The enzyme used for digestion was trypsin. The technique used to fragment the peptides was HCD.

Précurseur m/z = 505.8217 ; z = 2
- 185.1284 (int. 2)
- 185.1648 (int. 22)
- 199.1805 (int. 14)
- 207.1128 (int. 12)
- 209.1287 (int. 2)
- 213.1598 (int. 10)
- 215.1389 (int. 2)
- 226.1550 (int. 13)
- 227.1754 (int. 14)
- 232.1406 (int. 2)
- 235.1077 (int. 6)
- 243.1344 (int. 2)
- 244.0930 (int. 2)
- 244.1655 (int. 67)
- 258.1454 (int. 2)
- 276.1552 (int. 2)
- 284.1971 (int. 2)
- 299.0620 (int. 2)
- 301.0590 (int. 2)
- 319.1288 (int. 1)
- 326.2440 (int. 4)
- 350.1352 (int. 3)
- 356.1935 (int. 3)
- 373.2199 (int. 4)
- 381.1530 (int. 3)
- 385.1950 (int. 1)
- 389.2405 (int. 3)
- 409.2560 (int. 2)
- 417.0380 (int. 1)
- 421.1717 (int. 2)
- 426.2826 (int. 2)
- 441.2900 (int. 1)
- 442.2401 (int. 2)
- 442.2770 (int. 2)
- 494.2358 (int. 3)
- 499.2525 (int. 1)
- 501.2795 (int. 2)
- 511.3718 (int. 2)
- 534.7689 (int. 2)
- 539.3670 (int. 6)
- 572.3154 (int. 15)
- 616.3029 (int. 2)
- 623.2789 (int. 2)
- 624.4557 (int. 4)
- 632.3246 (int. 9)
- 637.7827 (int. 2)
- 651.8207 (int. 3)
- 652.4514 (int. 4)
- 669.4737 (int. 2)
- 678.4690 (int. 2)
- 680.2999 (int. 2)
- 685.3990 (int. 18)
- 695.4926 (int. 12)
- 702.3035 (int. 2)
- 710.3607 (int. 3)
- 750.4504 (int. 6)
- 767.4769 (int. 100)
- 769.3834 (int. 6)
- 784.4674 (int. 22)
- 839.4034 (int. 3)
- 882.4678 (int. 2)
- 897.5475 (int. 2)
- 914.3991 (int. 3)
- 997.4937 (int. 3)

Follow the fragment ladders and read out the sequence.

A neutral mass of 1009.629 Da follows from the precursor at m/z 505.8217 with charge 2+.

Reading from the C-terminal end, the y series starts at water plus a proton (19.018):
y 373.2199: +354.2021 = a gap, not read here
y 501.2795: +128.0596 = Q
y 572.3154: +71.0359 = A
y 685.3990: +113.0836 = L/I
y 784.4674: +99.0684 = V
y 897.5475: +113.0801 = L/I
Remainder from the last y ion to MH+: 113.09 = L/I

The b ladder begins at 1.007 (a proton) and is read from the N-terminus:
b2 227.1754: +226.1681 = a mass that would fit L/I + L/I
b3 326.2440: +99.0686 = V

The steps fix LLVLAQ<354.2021>, where a mass stands for residues that they leave open. L stands for leucine or isoleucine, which have the same mass.

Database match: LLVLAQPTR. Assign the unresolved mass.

The gap of 354.2021 is PTR, calculated 354.202.
Its calculated mass is 1009.628 Da, and the precursor gives 1009.629.

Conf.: near certain
Assignments: 784.4674 (y7), 685.3990 (y6), 572.3154 (y5), 199.1805 (a2), 227.1754 (b2), 326.2440 (b3), 373.2199 (y3), 356.1935 (y3-NH3), 501.2795 (y4), 897.5475 (y8)
Likely also present: VLAYADLHGADLEK/3 at m/z 505.60, with 213.1598 (b2), 276.1552 (y2), 284.1971 (b3), 389.2405 (y3), 632.3246 (y6), 769.3834 (y7), 882.4678 (y8), 997.4937 (y9)